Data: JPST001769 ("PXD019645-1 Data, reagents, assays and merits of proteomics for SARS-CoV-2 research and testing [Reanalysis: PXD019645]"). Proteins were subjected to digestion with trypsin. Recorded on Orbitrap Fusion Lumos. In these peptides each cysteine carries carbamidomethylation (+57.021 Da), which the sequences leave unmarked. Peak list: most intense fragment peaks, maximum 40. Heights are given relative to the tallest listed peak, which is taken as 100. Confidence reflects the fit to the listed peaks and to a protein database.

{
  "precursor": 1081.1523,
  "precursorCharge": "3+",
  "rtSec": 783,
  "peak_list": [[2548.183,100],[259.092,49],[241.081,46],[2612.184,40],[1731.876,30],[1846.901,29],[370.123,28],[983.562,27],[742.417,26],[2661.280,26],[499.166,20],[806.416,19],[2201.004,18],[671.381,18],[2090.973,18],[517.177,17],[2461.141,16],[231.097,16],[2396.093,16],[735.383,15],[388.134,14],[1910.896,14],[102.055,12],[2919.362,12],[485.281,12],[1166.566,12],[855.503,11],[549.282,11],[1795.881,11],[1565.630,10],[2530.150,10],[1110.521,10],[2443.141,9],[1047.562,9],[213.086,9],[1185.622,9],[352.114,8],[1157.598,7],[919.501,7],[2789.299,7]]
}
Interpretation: EEEEISELQEDDRDQFSDQLASVGM[Oxidation]LGR (prob. 90%)
PTMs: oxidation on M25; Mass error: -0.4 ppm; Matched intensity: 87%; Precursor neutral mass: 3240.435 Da
Matched peaks:
549.282	y5
735.383	y7
806.416	y8
919.501	y9
1047.562	y10
1795.881	y16
1910.896	y17
2396.093	y21
2612.184	y23
259.092	b2
388.134	b3
517.177	b4
485.281	y5-CH4SO
671.381	y7-CH4SO
742.417	y8-CH4SO
855.503	y9-CH4SO
983.562	y10-CH4SO
1185.622	y12-CH4SO
1731.876	y16-CH4SO
1846.901	y17-CH4SO
2090.973	y19-CH4SO
2461.141	y22-CH4SO
2548.183	y23-CH4SO
2661.280	y24-CH4SO
2919.362	y26-CH4SO
241.081	b2-H2O
370.123	b3-H2O
499.166	b4-H2O
102.055	a1
231.097	a2